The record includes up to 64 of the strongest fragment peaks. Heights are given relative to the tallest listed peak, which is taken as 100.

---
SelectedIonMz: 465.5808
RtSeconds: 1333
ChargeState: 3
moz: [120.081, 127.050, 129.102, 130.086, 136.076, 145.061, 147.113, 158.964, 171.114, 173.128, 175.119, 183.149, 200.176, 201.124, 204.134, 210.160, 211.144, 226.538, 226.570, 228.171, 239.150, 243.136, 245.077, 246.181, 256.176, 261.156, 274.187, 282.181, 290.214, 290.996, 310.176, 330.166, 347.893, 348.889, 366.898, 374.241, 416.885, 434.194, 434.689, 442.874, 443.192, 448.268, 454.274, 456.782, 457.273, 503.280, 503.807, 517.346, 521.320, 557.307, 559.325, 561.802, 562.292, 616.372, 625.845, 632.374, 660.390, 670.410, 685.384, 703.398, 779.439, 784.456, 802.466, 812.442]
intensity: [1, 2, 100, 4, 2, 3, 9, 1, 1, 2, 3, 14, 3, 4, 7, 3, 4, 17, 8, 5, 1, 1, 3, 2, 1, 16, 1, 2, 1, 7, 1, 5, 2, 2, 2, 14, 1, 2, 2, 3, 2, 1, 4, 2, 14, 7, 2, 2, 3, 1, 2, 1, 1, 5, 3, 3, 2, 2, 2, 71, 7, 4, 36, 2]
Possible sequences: {"GSDEVKFDTLRK": 0.90}
Formula: C60H99N17O21
Calculated monoisotopic mass: 1393.7201 Da
Mass error: +0.3 ppm
Explained intensity: 32%
Cleavages seen: 7 of 11
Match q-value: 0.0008
Source protein: Coatomer subunit beta (DAEQUDRAFT_722544, A0A165T4B7)
Location: 32-43
Neutral mass: 1393.721 Da
Ion assignments: y1 +K (147.11) | y4 +TLR (517.35) | y5 +D (632.37) | y6 +F (779.44) | y7++ +K (454.27) | y8++ +V (503.81) | y10++ +DE (625.85) | b2 +GS (145.06) | y1-H2O (129.10) | y1-NH3 (130.09) | y9-H2O++ (559.33) | b2-H2O (127.05) | imm(F) (120.08)
Probable co-eluting peptide: KVSLELGGK/2 at m/z 465.78, with y2 (204.13) | b2 (228.17) | y3 (261.16) | y4 (374.24) | y5 (503.28) | y6 (616.37) | b6 (670.41) | y7 (703.40) | b8 (784.46) | y8 (802.47)

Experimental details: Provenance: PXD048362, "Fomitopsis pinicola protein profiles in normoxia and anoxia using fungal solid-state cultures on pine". organism=Fomitopsis pinicola. enzyme=trypsin. Measurements were performed with Orbitrap Exploris 480 as the instrument.